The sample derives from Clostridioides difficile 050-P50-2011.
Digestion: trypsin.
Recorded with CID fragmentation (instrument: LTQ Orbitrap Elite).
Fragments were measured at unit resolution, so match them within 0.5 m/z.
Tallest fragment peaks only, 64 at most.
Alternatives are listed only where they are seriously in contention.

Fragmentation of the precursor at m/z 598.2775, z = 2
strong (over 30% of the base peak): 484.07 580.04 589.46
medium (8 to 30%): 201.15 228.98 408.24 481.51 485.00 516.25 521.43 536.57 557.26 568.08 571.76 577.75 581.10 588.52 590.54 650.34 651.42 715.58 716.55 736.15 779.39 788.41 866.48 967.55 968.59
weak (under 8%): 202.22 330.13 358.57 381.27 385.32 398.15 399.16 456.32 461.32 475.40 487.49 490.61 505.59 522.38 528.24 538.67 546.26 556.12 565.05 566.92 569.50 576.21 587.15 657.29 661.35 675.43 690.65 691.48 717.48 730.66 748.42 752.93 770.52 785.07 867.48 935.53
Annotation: {"y3 +M[Oxidation]NK": 408.24, "y4 +L": 521.43, "y5 +E": 650.34, "y6 +E": 779.39, "y7 +S": 866.48, "y8 +T": 967.55, "y8^2": 484.07, "b3 +DLT": 330.13, "b5 +SE": 546.26, "b6 +E": 675.43, "b7 +L": 788.41, "b8 +M[Oxidation]": 935.53, "b4-H2O": 399.16, "b5-H2O": 528.24, "b6-H2O": 657.29, "a2": 201.15, "precursor-H2O^2": 589.46, "y7 isotope": 867.48, "y8 isotope": 968.59}
Best hit: DLTSEELM[Oxidation]NK
Confidence: 99%
Modifications: oxidation on M8 | Chemical formula: C48H82N12O21S | Calculated mass: 1194.5438 Da | Error: -2.8 ppm | Share of listed intensity explained: 43% | Taxon: Clostridioides difficile | Order not fixed by the main ion series: D1-L2, N9-K10